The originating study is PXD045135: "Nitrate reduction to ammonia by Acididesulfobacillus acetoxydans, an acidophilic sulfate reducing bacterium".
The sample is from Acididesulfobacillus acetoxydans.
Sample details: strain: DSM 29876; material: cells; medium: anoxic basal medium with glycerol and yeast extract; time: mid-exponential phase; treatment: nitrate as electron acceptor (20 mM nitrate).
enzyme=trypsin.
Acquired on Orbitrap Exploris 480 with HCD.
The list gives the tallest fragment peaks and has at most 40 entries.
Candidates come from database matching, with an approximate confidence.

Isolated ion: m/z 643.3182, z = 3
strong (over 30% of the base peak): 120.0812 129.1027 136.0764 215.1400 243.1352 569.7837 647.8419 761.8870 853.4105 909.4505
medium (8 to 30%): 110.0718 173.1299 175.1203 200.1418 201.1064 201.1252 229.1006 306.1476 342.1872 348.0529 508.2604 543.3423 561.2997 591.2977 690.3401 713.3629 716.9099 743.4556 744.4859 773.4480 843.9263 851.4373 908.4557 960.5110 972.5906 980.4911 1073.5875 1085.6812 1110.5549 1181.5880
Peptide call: ELYPMIAEKYETTPSR
Certainty: 0.90
Modified residues: none
Calculated monoisotopic mass: 1926.9397 Da
Mass error: -3.6 ppm
Intensity explained: 52%
Cleavages seen: 10 of 15
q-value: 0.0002
Source protein: Stage 0 sporulation protein A homolog (DEACI_2527, A0A8S0Y3I4)
Protein positions: 203-218
Observed mass: 1926.933 Da
Stretches of unproven order: E1-L2, E8-K9, T12-S15
Matched peaks: 136.08 immonium Y; 175.12 y1; 201.11 int. PM-CO; 215.14 a2; 229.10 int. PM; 243.14 b2; 342.19 int. PMI; 508.26 y13^3+; 561.30 y5; 591.30 y10^2+; 647.84 y11^2+; 690.34 y6; 713.36 y12^2+; 761.89 y13^2+; 853.41 y7; 1110.55 y9; 1181.59 y10